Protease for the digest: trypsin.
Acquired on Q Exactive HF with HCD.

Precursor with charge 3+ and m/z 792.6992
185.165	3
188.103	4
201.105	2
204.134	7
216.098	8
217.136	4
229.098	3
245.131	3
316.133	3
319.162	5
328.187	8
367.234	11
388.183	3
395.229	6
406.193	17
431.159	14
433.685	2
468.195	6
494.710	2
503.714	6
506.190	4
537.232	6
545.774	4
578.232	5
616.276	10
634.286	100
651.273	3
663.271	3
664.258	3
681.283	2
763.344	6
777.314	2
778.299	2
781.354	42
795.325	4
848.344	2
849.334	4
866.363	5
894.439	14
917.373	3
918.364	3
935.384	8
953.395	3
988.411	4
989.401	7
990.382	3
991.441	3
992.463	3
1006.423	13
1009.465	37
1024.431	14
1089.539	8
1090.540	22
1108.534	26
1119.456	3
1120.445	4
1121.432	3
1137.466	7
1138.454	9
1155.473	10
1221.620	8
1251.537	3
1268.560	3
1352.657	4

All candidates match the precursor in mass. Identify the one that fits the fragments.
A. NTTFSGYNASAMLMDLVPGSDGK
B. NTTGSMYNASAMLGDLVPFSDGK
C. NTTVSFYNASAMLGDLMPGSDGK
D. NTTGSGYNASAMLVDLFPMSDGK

Option D.

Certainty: 0.99
Explained peaks:
188.103: a2
201.105: int(PM-CO)
204.134: y2
216.098: b2
217.136: int(ML-CO)
229.098: int(PM)
245.131: int(ML)
316.133: int(PMS)
319.162: y3
328.187: int(LVD)
388.183: y4-H2O
406.193: y4
431.159: int(PMSD)
537.232: y5
616.276: y6-H2O
634.286: y6
663.271: b7-H2O
664.258: b7-NH3
681.283: b7
763.344: y7-H2O
777.314: b8-H2O
778.299: b8-NH3
781.354: y7
795.325: b8
849.334: b9-NH3
866.363: b9
894.439: y8
935.384: b10-H2O
953.395: b10
1006.423: b11-H2O
1009.465: y9
1024.431: b11
1108.534: y10
1137.466: b12-H2O
1138.454: b12-NH3
1155.473: b12
1221.620: y11
1251.537: b13-NH3
1268.560: b13
1352.657: y12